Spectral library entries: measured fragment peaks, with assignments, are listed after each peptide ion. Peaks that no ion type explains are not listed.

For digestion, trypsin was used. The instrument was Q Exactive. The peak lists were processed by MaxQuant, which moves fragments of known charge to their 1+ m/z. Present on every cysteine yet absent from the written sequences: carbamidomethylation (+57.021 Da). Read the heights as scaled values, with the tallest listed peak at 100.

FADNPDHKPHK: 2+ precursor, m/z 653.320
110.071	33	imm. H
120.080	100	imm. F
129.102	21	y1-H2O
130.086	12	y1-NH3
147.113	15	y1
191.117	46	a2
202.081	5	DN-CO internal
219.112	32	b2
230.077	13	DN internal
235.118	39	PH internal
253.092	6	DH internal
266.160	34	y2-H2O
284.170	15	y2
301.113	4	ADN internal
334.138	24	b3
350.143	5	PDH internal
363.214	26	y3-H2O
381.223	65	y3
448.182	4	b4
477.746	5	y8-H2O 2+
478.240	20	y8-NH3 2+
500.271	4	HKPH internal
509.319	8	y4
535.262	4	y9-H2O 2+
570.777	6	y10-H2O 2+
571.753	5	b10-NH3 2+
580.269	11	b10 2+
646.376	23	y5
712.351	7	PDHKPH internal
797.313	5	b7
840.442	19	y7-H2O
858.456	30	y7
925.406	13	b8
972.495	10	y8
1087.520	6	y9
Probability: 99%

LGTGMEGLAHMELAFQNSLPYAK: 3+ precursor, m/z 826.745
101.071	9	imm. Q
104.052	14	imm. M
110.071	29	imm. H
120.080	77	imm. F
129.102	27	y1-H2O
130.086	14	y1-NH3
136.075	29	imm. Y
141.065	7	GT-H2O internal
143.117	11	a2
147.112	23	y1
159.076	14	GT internal
171.112	23	b2
185.127	5	LA internal
200.138	10	y2-H2O
201.122	11	y2-NH3
218.149	23	y2
233.128	17	PY-CO internal
254.148	7	b3-H2O
261.121	18	PY internal
276.131	7	FQ internal
311.169	6	b4-H2O
332.158	21	PYA internal
381.212	10	y3
478.263	100	y4
678.377	8	y6
792.418	27	y7
902.467	6	y8-H2O
903.454	8	y8-NH3
920.467	8	y8
1067.551	16	y9
1138.571	6	y10
1889.929	6	y17
Probability: 99%

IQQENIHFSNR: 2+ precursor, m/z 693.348
101.071	22	imm. Q
110.071	73	imm. H
120.081	19	imm. F
175.118	45	y1
225.123	23	b2-NH3
235.106	16	FS internal
242.149	54	b2
289.161	10	y2
372.150	8	QEN internal
376.192	40	y3
523.259	59	y4
563.772	15	y9-H2O 2+
660.319	100	y5
773.401	21	y6
887.434	57	y7
1016.483	31	y8
1127.524	39	y9-NH3
1144.542	65	y9
1254.582	56	y10-H2O
Probability: 99%

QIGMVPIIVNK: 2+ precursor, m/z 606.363
101.071	10	a1
104.053	5	imm. M
129.102	40	y1-H2O
130.086	15	y1-NH3
143.118	9	IG-CO internal
147.112	24	y1
169.133	13	VP-CO internal
171.112	11	IG internal
183.149	26	PI-CO internal
189.068	8	GM internal
197.128	46	VP internal
211.143	40	PI internal
214.154	67	a2
224.138	12	b2-H2O
225.121	9	b2-NH3
242.149	26	b2
244.129	11	y2-NH3
261.155	41	y2
281.161	8	b3-H2O
282.145	10	b3-NH3
288.136	5	GMV internal
299.169	6	b3
324.227	41	PII internal
343.196	5	y3-NH3
360.223	33	y3
412.201	11	b4-H2O
413.182	18	b4-NH3
423.294	20	VPII internal
473.307	20	y4
511.269	25	b5-H2O
597.358	11	prec-H2O 2+
683.441	100	y6
721.404	18	b7-H2O
782.506	8	y7
834.484	6	b8-H2O
970.565	25	y9
Probability: 99%

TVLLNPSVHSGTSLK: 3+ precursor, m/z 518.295
110.071	9	imm. H
129.102	15	y1-H2O
130.086	7	y1-NH3
147.112	12	y1
157.097	3	PS-CO internal
167.081	4	PS-H2O internal
173.128	100	a2
183.112	9	b2-H2O
185.091	3	PS internal
185.164	12	VL-CO internal
199.180	23	LL-CO internal
201.122	34	b2
212.102	3	NP internal
213.159	5	VL internal
227.174	11	LL internal
228.133	7	LN internal
314.206	3	b3
341.218	3	LLN internal
505.296	4	y5
592.328	7	y6
711.376	2	y7-H2O
729.384	18	y7
915.492	5	y9
994.528	7	y10-H2O
1012.536	51	y10
1126.574	6	y11
Probability: 99%